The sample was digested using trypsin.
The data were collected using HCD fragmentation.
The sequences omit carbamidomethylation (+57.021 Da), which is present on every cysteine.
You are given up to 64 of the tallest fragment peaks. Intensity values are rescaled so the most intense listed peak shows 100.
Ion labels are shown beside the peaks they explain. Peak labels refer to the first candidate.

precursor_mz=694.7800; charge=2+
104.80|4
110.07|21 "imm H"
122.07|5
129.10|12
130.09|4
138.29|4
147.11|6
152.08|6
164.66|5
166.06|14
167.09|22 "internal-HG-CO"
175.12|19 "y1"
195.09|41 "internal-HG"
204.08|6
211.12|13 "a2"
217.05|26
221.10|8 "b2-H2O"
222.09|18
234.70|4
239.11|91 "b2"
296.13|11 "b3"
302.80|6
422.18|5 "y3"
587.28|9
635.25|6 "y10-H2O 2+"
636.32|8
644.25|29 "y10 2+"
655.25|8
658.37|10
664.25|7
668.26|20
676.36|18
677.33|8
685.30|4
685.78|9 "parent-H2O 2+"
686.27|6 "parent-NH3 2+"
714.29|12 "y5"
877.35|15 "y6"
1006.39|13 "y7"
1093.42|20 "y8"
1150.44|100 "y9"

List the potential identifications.
THGSEYYECSR - very strong

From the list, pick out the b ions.
b2 and b3.

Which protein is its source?
E3 ubiquitin-protein ligase ARIH2 (Arih2, Q9Z1K6), residues 331 to 341.